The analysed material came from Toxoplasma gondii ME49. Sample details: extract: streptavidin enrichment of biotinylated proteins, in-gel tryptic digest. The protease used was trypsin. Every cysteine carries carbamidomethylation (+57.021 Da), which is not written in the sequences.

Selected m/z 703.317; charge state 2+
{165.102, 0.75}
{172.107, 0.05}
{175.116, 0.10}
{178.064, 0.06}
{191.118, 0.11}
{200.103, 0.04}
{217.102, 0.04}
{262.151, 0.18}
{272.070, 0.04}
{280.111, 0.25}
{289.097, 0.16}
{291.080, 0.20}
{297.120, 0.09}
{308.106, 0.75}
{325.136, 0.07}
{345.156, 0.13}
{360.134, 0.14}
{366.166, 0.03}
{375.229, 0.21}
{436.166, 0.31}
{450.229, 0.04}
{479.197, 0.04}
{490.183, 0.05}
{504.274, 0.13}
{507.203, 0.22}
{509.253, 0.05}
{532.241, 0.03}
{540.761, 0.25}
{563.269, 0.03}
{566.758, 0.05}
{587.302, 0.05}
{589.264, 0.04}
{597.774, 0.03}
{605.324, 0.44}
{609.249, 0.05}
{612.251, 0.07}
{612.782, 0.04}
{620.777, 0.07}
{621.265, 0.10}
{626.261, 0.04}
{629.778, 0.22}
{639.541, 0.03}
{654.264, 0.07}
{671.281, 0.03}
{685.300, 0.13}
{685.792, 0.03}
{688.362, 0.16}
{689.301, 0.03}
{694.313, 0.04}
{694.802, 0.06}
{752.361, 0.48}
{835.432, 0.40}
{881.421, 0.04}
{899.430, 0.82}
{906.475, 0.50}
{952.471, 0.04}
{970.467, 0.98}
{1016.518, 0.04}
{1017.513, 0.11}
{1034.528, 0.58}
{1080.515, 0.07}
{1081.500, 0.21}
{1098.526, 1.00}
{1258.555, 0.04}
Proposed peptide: FCQAFM[+15.9949]TELSR, very strong, 99%
Mods: oxidation on M6 | Bonds covered: 9 of 10 | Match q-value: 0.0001 | From protein: glutamate dehydrogenase (NADP(+)) (TGME49_293180, A0A125YZM4) | Protein positions: 271-281 | Protein's organism: Toxoplasma gondii
What each peak is:
  175.116 y1
  262.151 y2
  504.274 y4
  605.324 y5
  752.361 y6
  899.430 y7
  970.467 y8
  1098.526 y9
  1258.555 y10
  629.778 y10++
  308.106 b2
  436.166 b3
  507.203 b4
  654.264 b5
  688.362 y6-CH4SO
  835.432 y7-CH4SO
  881.421 y7-H2O
  1034.528 y9-CH4SO
  1080.515 y9-H2O
  1081.500 y9-NH3
  540.761 y9-H2O++
  620.777 y10-H2O++
  621.265 y10-NH3++
  280.111 a2
  694.313 parent-H2O++
  694.802 parent-NH3++
  172.107 int. QA-CO
  200.103 int. QA
  289.097 int. CQ
  360.134 int. CQA